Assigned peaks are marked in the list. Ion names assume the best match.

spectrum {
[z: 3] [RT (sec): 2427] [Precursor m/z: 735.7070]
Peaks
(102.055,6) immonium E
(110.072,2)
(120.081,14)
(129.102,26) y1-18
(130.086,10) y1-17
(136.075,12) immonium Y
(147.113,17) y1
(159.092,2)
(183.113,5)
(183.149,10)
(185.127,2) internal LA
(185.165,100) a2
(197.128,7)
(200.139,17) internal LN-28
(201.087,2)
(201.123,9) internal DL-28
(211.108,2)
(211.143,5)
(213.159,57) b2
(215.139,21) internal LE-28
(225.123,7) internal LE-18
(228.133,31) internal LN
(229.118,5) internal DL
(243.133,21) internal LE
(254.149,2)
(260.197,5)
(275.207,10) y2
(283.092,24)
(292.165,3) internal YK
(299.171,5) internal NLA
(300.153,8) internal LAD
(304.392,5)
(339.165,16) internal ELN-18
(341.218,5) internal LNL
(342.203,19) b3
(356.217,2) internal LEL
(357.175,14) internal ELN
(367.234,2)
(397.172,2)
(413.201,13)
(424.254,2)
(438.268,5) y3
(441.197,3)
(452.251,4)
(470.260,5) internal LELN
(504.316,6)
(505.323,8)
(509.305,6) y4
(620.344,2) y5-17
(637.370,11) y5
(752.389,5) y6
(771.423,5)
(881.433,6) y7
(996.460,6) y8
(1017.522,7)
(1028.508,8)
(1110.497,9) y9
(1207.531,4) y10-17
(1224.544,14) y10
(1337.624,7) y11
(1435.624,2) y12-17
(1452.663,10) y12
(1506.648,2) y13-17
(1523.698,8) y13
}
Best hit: VLELNLADLNNDEDQAYKK
Confidence: 0.99
Calculated monoisotopic mass: 2204.0961 Da
Matched intensity: 78%
Bond coverage: 15 of 18
Observed mass: 2204.099 Da
Stretches of unproven order: V1-L2, L4-L6

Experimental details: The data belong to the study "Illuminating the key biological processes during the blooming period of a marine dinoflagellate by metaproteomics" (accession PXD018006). This one is from Prorocentrum donghaiense. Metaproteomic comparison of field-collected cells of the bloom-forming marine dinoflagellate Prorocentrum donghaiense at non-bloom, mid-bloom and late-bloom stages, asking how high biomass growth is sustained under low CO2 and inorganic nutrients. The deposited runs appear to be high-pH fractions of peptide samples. Recorded for this sample: material: cells (field phytoplankton); setting: coastal sea, dinoflagellate bloom area; extract: tryptic peptides, high-pH reversed-phase fraction. Digestion protease: trypsin. The spectra come from Q Exactive HF, and fragmentation was by HCD.